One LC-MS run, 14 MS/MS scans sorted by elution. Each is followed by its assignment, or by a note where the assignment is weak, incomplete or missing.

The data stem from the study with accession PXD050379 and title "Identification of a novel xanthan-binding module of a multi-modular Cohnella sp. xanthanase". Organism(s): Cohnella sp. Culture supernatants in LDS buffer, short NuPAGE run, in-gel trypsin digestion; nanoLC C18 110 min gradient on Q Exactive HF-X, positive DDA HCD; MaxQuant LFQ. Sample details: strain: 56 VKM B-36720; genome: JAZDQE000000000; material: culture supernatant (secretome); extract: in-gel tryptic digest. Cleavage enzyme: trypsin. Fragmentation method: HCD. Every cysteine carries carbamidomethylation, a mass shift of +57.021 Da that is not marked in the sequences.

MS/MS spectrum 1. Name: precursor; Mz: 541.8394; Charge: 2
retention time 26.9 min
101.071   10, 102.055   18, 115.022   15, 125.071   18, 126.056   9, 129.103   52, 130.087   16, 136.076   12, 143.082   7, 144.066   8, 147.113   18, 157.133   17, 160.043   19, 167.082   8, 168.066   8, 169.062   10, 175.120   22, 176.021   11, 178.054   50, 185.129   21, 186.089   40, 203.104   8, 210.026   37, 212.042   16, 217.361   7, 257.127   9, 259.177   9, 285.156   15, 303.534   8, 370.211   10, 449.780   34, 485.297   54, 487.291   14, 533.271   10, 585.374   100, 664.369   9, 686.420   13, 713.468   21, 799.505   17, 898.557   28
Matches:
1. IAGQKPVITR [99%]
Mods: none
Explained peaks:
101.071   10 imm Q, 102.055   18 ?, 115.022   15 ?, 125.071   18 ?, 126.056   9 ?, 129.103   52 ?, 130.087   16 ?, 136.076   12 ?, 143.082   7 ?, 144.066   8 ?, 147.113   18 ?, 157.133   17 a2, 160.043   19 ?, 167.082   8 ?, 168.066   8 ?, 169.062   10 ?, 175.120   22 y1, 176.021   11 ?, 178.054   50 ?, 185.129   21 b2, 186.089   40 ?, 203.104   8 ?, 210.026   37 ?, 212.042   16 ?, 217.361   7 ?, 257.127   9 int(AGQ), 259.177   9 ?, 285.156   15 ?, 303.534   8 ?, 370.211   10 b4, 449.780   34 y8++, 485.297   54 y9++, 487.291   14 ?, 533.271   10 ?, 585.374   100 y5, 664.369   9 ?, 686.420   13 ?, 713.468   21 y6, 799.505   17 ?, 898.557   28 y8

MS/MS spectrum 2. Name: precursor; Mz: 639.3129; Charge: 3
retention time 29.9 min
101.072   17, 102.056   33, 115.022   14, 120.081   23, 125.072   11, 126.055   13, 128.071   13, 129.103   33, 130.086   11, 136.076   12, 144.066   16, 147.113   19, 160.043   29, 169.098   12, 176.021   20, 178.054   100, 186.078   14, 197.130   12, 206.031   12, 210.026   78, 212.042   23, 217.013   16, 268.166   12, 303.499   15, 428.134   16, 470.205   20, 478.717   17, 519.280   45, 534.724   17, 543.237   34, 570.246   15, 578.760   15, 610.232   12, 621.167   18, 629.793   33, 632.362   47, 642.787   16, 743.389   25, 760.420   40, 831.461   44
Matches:
1. FKAHDENNEAQIGDTVK [90%]
Mods: none
Explained peaks:
101.072   17 imm Q, 102.056   33 imm E, 115.022   14 ?, 120.081   23 imm F, 125.072   11 ?, 126.055   13 ?, 128.071   13 ?, 129.103   33 y1-H2O, 130.086   11 y1-NH3, 136.076   12 ?, 144.066   16 ?, 147.113   19 y1, 160.043   29 ?, 169.098   12 ?, 176.021   20 ?, 178.054   100 ?, 186.078   14 ?, 197.130   12 ?, 206.031   12 ?, 210.026   78 ?, 212.042   23 ?, 217.013   16 ?, 268.166   12 ?, 303.499   15 ?, 428.134   16 ?, 470.205   20 b8-NH3++, 478.717   17 b8++, 519.280   45 y5, 534.724   17 b9-NH3++, 543.237   34 b9++, 570.246   15 b10-NH3++, 578.760   15 b10++, 610.232   12 ?, 621.167   18 ?, 629.793   33 ?, 632.362   47 y6, 642.787   16 b11++, 743.389   25 ?, 760.420   40 y7, 831.461   44 y8

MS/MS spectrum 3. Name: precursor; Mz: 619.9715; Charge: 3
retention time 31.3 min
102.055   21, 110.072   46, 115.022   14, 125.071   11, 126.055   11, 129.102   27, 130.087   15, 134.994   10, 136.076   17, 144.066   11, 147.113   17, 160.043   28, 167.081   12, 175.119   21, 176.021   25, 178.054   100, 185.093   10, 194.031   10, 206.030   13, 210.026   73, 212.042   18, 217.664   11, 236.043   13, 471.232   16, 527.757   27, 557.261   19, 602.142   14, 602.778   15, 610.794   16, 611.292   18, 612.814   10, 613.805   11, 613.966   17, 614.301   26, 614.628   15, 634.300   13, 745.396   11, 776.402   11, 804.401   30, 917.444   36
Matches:
1. RGYAADGLHGDLSQNQR [90%]
Mods: none
Explained peaks:
102.055   21 ?, 110.072   46 imm H, 115.022   14 ?, 125.071   11 ?, 126.055   11 ?, 129.102   27 ?, 130.087   15 ?, 134.994   10 ?, 136.076   17 imm Y, 144.066   11 ?, 147.113   17 ?, 160.043   28 ?, 167.081   12 ?, 175.119   21 y1, 176.021   25 ?, 178.054   100 ?, 185.093   10 ?, 194.031   10 ?, 206.030   13 ?, 210.026   73 ?, 212.042   18 ?, 217.664   11 ?, 236.043   13 ?, 471.232   16 b9++, 527.757   27 y9++, 557.261   19 b11++, 602.142   14 ?, 602.778   15 ?, 610.794   16 ?, 611.292   18 ?, 612.814   10 y11++, 613.805   11 b12++, 613.966   17 precursor-H2O+++, 614.301   26 precursor-NH3+++, 614.628   15 ?, 634.300   13 b6, 745.396   11 y6, 776.402   11 a8, 804.401   30 b8, 917.444   36 y8

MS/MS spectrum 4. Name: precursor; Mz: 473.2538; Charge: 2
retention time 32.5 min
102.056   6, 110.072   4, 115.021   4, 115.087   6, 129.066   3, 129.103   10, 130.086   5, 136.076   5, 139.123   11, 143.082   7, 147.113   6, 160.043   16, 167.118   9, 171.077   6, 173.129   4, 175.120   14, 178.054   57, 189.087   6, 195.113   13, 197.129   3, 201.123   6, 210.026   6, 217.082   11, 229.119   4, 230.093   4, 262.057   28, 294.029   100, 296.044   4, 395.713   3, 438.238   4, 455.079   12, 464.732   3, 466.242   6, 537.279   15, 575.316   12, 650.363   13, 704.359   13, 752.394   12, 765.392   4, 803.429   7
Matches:
1. AAVESEIAR [90%]
Mods: none
Explained peaks:
102.056   6 imm E, 110.072   4 ?, 115.021   4 ?, 115.087   6 a2, 129.066   3 ?, 129.103   10 ?, 130.086   5 ?, 136.076   5 ?, 139.123   11 ?, 143.082   7 b2, 147.113   6 ?, 160.043   16 ?, 167.118   9 ?, 171.077   6 ?, 173.129   4 ?, 175.120   14 y1, 178.054   57 ?, 189.087   6 ?, 195.113   13 ?, 197.129   3 ?, 201.123   6 ?, 210.026   6 ?, 217.082   11 ?, 229.119   4 ?, 230.093   4 ?, 262.057   28 ?, 294.029   100 ?, 296.044   4 ?, 395.713   3 ?, 438.238   4 ?, 455.079   12 ?, 464.732   3 ?, 466.242   6 ?, 537.279   15 ?, 575.316   12 y5, 650.363   13 ?, 704.359   13 y6, 752.394   12 ?, 765.392   4 ?, 803.429   7 y7

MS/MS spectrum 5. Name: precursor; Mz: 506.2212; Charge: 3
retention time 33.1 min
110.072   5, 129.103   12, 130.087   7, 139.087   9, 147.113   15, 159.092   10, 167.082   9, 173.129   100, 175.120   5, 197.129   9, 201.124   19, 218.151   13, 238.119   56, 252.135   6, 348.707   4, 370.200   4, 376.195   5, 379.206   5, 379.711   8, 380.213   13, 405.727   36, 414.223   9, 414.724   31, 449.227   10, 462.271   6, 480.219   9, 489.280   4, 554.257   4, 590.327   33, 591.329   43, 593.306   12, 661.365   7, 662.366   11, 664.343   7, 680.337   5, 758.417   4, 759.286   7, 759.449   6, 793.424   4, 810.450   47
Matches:
1. QISDQWGEECHK [60%]
Explained peaks:
110.072   5 imm H, 129.103   12 y1-H2O, 130.087   7 y1-NH3, 139.087   9 ?, 147.113   15 y1, 159.092   10 imm W, 167.082   9 ?, 173.129   100 ?, 175.120   5 ?, 197.129   9 ?, 201.124   19 ?, 218.151   13 ?, 238.119   56 ?, 252.135   6 ?, 348.707   4 ?, 370.200   4 ?, 376.195   5 ?, 379.206   5 ?, 379.711   8 ?, 380.213   13 ?, 405.727   36 ?, 414.223   9 ?, 414.724   31 ?, 449.227   10 ?, 462.271   6 ?, 480.219   9 ?, 489.280   4 ?, 554.257   4 b5-H2O, 590.327   33 ?, 591.329   43 ?, 593.306   12 ?, 661.365   7 ?, 662.366   11 ?, 664.343   7 ?, 680.337   5 ?, 758.417   4 ?, 759.286   7 ?, 759.449   6 ?, 793.424   4 ?, 810.450   47 ?

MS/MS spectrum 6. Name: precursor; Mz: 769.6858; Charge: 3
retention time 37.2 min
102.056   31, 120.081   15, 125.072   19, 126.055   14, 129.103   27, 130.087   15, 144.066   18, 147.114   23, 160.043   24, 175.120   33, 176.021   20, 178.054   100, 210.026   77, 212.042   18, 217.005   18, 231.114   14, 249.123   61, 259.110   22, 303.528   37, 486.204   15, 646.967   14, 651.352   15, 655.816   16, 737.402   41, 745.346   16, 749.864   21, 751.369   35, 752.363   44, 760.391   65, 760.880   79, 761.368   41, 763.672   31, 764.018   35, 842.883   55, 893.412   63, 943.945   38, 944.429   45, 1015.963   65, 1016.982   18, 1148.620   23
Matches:
1. EFGSTTGESTHEQHQSIFER [90%]
Mods: none
Explained peaks:
102.056   31 a1, 120.081   15 imm F, 125.072   19 ?, 126.055   14 ?, 129.103   27 ?, 130.087   15 ?, 144.066   18 ?, 147.114   23 ?, 160.043   24 ?, 175.120   33 y1, 176.021   20 ?, 178.054   100 ?, 210.026   77 ?, 212.042   18 ?, 217.005   18 ?, 231.114   14 ?, 249.123   61 a2, 259.110   22 b2-H2O, 303.528   37 ?, 486.204   15 ?, 646.967   14 ?, 651.352   15 y5, 655.816   16 y10++, 737.402   41 ?, 745.346   16 ?, 749.864   21 y12++, 751.369   35 ?, 752.363   44 ?, 760.391   65 ?, 760.880   79 ?, 761.368   41 ?, 763.672   31 precursor-H2O+++, 764.018   35 precursor-NH3+++, 842.883   55 y14++, 893.412   63 y15++, 943.945   38 y16++, 944.429   45 ?, 1015.963   65 y18++, 1016.982   18 ?, 1148.620   23 ?

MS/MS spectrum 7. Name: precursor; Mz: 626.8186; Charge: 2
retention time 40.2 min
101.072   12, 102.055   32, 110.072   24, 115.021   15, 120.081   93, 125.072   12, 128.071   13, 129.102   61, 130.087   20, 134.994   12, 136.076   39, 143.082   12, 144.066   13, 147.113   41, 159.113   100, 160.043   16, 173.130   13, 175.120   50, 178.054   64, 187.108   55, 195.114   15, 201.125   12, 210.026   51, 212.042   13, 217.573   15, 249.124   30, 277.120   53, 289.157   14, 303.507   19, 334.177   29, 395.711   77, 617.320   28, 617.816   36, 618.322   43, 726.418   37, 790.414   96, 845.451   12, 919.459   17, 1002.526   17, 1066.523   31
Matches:
1. SVFEPM(+15.99)QTGIK [90%]
Mods: oxidation on M6
Explained peaks:
101.072   12 imm Q, 102.055   32 imm E, 110.072   24 ?, 115.021   15 ?, 120.081   93 imm F, 125.072   12 ?, 128.071   13 ?, 129.102   61 y1-H2O, 130.087   20 y1-NH3, 134.994   12 ?, 136.076   39 ?, 143.082   12 ?, 144.066   13 ?, 147.113   41 y1, 159.113   100 a2, 160.043   16 ?, 173.130   13 ?, 175.120   50 ?, 178.054   64 ?, 187.108   55 b2, 195.114   15 ?, 201.125   12 ?, 210.026   51 ?, 212.042   13 ?, 217.573   15 ?, 249.124   30 int(FE-CO), 277.120   53 int(FE), 289.157   14 ?, 303.507   19 ?, 334.177   29 b3, 395.711   77 y7++, 617.320   28 ?, 617.816   36 precursor-H2O++, 618.322   43 precursor-H2O++ 13C, 726.418   37 y7-CH4SO, 790.414   96 y7, 845.451   12 ?, 919.459   17 y8, 1002.526   17 y9-CH4SO, 1066.523   31 y9

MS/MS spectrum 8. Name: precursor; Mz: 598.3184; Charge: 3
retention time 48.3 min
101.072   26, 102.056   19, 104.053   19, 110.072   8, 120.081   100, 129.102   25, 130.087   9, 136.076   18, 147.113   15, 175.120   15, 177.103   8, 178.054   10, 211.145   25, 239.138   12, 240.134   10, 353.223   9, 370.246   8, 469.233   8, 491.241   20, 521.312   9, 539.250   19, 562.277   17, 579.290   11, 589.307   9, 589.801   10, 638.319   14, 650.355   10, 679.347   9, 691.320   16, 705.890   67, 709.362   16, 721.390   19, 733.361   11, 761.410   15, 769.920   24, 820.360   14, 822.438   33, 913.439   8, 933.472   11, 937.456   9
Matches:
1. QKLPDNFQTAEFNLK [90%]
Mods: none
Explained peaks:
101.072   26 a1, 102.056   19 imm E, 104.053   19 ?, 110.072   8 ?, 120.081   100 imm F, 129.102   25 y1-H2O, 130.087   9 y1-NH3, 136.076   18 ?, 147.113   15 y1, 175.120   15 ?, 177.103   8 ?, 178.054   10 ?, 211.145   25 ?, 239.138   12 ?, 240.134   10 b2-NH3, 353.223   9 b3-NH3, 370.246   8 b3, 469.233   8 ?, 491.241   20 ?, 521.312   9 y4, 539.250   19 ?, 562.277   17 ?, 579.290   11 ?, 589.307   9 ?, 589.801   10 ?, 638.319   14 ?, 650.355   10 y5, 679.347   9 b6-NH3, 691.320   16 ?, 705.890   67 ?, 709.362   16 ?, 721.390   19 y6, 733.361   11 ?, 761.410   15 ?, 769.920   24 ?, 820.360   14 ?, 822.438   33 y7, 913.439   8 ?, 933.472   11 y8-NH3, 937.456   9 ?
Further peaks fit a co-eluting peptide: EHDVFDTMEEAGMQR, 3+, precursor 598.92. Ions: y1 175.120, y4 491.241, y5 562.277, y6 691.320, y7 820.360

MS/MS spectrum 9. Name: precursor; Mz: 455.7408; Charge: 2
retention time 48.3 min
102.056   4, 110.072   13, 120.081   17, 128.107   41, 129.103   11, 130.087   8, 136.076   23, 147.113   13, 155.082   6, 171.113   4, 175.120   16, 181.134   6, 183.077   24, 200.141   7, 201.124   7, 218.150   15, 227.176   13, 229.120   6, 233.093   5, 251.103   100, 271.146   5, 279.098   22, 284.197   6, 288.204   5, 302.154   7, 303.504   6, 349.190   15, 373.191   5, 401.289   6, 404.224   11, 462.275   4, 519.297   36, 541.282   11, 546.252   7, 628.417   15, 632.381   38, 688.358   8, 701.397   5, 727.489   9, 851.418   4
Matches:
1. DYLGIMAK [99%]
Mods: none
Explained peaks:
102.056   4 ?, 110.072   13 ?, 120.081   17 ?, 128.107   41 ?, 129.103   11 y1-H2O, 130.087   8 y1-NH3, 136.076   23 imm Y, 147.113   13 y1, 155.082   6 ?, 171.113   4 int(LG), 175.120   16 ?, 181.134   6 ?, 183.077   24 ?, 200.141   7 y2-H2O, 201.124   7 y2-NH3, 218.150   15 y2, 227.176   13 ?, 229.120   6 ?, 233.093   5 ?, 251.103   100 a2, 271.146   5 ?, 279.098   22 b2, 284.197   6 int(LGI), 288.204   5 ?, 302.154   7 int(GIM), 303.504   6 ?, 349.190   15 y3, 373.191   5 int(GIMA), 401.289   6 ?, 404.224   11 ?, 462.275   4 y4, 519.297   36 y5, 541.282   11 ?, 546.252   7 ?, 628.417   15 ?, 632.381   38 y6, 688.358   8 ?, 701.397   5 ?, 727.489   9 ?, 851.418   4 ?

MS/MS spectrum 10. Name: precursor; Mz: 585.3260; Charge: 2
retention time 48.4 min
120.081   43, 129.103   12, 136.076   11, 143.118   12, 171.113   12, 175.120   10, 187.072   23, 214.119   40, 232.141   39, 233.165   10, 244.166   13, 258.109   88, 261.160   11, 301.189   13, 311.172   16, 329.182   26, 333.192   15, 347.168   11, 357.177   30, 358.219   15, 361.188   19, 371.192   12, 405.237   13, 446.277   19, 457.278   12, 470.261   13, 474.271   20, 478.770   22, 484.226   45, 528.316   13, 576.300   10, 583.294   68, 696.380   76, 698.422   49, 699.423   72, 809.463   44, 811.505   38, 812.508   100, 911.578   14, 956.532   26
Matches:
1. GGVFLLVHDGR [99%]
Mods: none
Explained peaks:
120.081   43 imm F, 129.103   12 ?, 136.076   11 ?, 143.118   12 ?, 171.113   12 ?, 175.120   10 y1, 187.072   23 ?, 214.119   40 b3, 232.141   39 y2, 233.165   10 int(FL-CO), 244.166   13 ?, 258.109   88 ?, 261.160   11 int(FL), 301.189   13 ?, 311.172   16 ?, 329.182   26 ?, 333.192   15 a4, 347.168   11 y3, 357.177   30 ?, 358.219   15 ?, 361.188   19 b4, 371.192   12 ?, 405.237   13 y7++, 446.277   19 a5, 457.278   12 ?, 470.261   13 y8-NH3++, 474.271   20 b5, 478.770   22 y8++, 484.226   45 y4, 528.316   13 ?, 576.300   10 ?, 583.294   68 y5, 696.380   76 y6, 698.422   49 ?, 699.423   72 ?, 809.463   44 y7, 811.505   38 ?, 812.508   100 ?, 911.578   14 ?, 956.532   26 y8
Further peaks fit a co-eluting peptide: ADAVLLGAVGGPK, 2+, precursor 584.34. Ions: b2 187.072, y2 244.166, b3 258.109, y3 301.189, b4 357.177, y5 457.278, y6 528.316, y8 698.422, y9 811.505

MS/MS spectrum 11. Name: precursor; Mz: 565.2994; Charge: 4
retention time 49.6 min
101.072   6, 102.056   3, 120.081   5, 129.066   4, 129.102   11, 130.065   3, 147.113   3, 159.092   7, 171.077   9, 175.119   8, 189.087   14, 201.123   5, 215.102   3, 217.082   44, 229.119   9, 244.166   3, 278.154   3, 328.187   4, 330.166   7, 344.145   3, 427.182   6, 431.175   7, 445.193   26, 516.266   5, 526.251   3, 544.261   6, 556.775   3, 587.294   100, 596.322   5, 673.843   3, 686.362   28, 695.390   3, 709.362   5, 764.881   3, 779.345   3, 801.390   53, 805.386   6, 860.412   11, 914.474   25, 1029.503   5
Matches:
1. EGKIWVQAATWKPGADIEMK [90%]
Mods: none
Explained peaks:
101.072   6 imm Q, 102.056   3 a1, 120.081   5 ?, 129.066   4 ?, 129.102   11 y1-H2O, 130.065   3 ?, 147.113   3 y1, 159.092   7 imm W, 171.077   9 ?, 175.119   8 ?, 189.087   14 ?, 201.123   5 ?, 215.102   3 ?, 217.082   44 ?, 229.119   9 ?, 244.166   3 ?, 278.154   3 y2, 328.187   4 ?, 330.166   7 ?, 344.145   3 ?, 427.182   6 ?, 431.175   7 ?, 445.193   26 ?, 516.266   5 ?, 526.251   3 ?, 544.261   6 ?, 556.775   3 ?, 587.294   100 ?, 596.322   5 b5-H2O, 673.843   3 y12++, 686.362   28 ?, 695.390   3 b6-H2O, 709.362   5 y13++, 764.881   3 y14-NH3++, 779.345   3 ?, 801.390   53 ?, 805.386   6 ?, 860.412   11 y8, 914.474   25 ?, 1029.503   5 ?

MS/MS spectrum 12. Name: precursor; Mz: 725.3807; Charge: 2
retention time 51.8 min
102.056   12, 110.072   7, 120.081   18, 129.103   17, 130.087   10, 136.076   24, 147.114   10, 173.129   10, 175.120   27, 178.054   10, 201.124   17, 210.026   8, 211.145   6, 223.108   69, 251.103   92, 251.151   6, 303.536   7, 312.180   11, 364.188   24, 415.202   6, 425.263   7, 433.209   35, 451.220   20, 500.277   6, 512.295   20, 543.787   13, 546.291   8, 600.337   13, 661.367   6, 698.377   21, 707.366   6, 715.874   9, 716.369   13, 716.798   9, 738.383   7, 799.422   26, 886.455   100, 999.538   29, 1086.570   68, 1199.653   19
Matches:
1. SYLSLSTWSLHR [99%]
Mods: none
Explained peaks:
102.056   12 ?, 110.072   7 imm H, 120.081   18 ?, 129.103   17 ?, 130.087   10 ?, 136.076   24 imm Y, 147.114   10 ?, 173.129   10 int(LS-CO), 175.120   27 y1, 178.054   10 ?, 201.124   17 int(LS), 210.026   8 ?, 211.145   6 ?, 223.108   69 a2, 251.103   92 b2, 251.151   6 int(LH), 303.536   7 ?, 312.180   11 y2, 364.188   24 b3, 415.202   6 ?, 425.263   7 y3, 433.209   35 b4-H2O, 451.220   20 b4, 500.277   6 y8++, 512.295   20 y4, 543.787   13 y9++, 546.291   8 b5-H2O, 600.337   13 y10++, 661.367   6 ?, 698.377   21 y5, 707.366   6 ?, 715.874   9 ?, 716.369   13 precursor-H2O++, 716.798   9 ?, 738.383   7 ?, 799.422   26 y6, 886.455   100 y7, 999.538   29 y8, 1086.570   68 y9, 1199.653   19 y10

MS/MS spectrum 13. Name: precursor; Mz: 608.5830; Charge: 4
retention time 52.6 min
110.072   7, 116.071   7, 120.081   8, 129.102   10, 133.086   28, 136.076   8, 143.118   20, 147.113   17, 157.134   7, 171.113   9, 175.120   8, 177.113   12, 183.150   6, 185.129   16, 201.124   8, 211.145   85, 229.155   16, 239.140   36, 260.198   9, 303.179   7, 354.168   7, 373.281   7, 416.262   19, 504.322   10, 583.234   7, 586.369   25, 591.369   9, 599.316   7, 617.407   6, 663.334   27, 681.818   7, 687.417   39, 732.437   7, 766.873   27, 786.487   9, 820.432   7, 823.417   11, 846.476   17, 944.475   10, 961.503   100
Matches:
1. GLIYHAYVDKEQDIVTGIIQR [90%]
Mods: none
Explained peaks:
110.072   7 imm H, 116.071   7 ?, 120.081   8 ?, 129.102   10 ?, 133.086   28 ?, 136.076   8 imm Y, 143.118   20 a2, 147.113   17 ?, 157.134   7 ?, 171.113   9 b2, 175.120   8 y1, 177.113   12 ?, 183.150   6 ?, 185.129   16 ?, 201.124   8 ?, 211.145   85 ?, 229.155   16 ?, 239.140   36 ?, 260.198   9 ?, 303.179   7 y2, 354.168   7 ?, 373.281   7 ?, 416.262   19 y3, 504.322   10 ?, 583.234   7 ?, 586.369   25 y5, 591.369   9 ?, 599.316   7 ?, 617.407   6 ?, 663.334   27 ?, 681.818   7 ?, 687.417   39 y6, 732.437   7 ?, 766.873   27 b13++, 786.487   9 y7, 820.432   7 ?, 823.417   11 b14++, 846.476   17 ?, 944.475   10 ?, 961.503   100 ?

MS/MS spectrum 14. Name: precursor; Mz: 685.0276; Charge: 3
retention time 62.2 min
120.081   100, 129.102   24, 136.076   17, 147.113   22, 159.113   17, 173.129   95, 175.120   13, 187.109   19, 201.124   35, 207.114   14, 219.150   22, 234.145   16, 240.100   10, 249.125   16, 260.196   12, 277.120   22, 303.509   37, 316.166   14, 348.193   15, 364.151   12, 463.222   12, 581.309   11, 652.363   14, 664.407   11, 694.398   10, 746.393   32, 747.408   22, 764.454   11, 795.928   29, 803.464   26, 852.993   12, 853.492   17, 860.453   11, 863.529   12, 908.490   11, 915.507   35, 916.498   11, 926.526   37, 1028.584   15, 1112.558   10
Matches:
1. VSFEVGMFQLGGHGLFLSK [99%]
Mods: none
Explained peaks:
120.081   100 imm F, 129.102   24 y1-H2O, 136.076   17 ?, 147.113   22 y1, 159.113   17 a2, 173.129   95 ?, 175.120   13 ?, 187.109   19 b2, 201.124   35 ?, 207.114   14 ?, 219.150   22 ?, 234.145   16 y2, 240.100   10 ?, 249.125   16 ?, 260.196   12 ?, 277.120   22 ?, 303.509   37 ?, 316.166   14 b3-H2O, 348.193   15 int(FLS), 364.151   12 int(SFE), 463.222   12 b4, 581.309   11 ?, 652.363   14 y12++, 664.407   11 y6, 694.398   10 ?, 746.393   32 y14++, 747.408   22 ?, 764.454   11 ?, 795.928   29 y15++, 803.464   26 ?, 852.993   12 ?, 853.492   17 ?, 860.453   11 y16++, 863.529   12 ?, 908.490   11 ?, 915.507   35 y9, 916.498   11 ?, 926.526   37 ?, 1028.584   15 y10, 1112.558   10 ?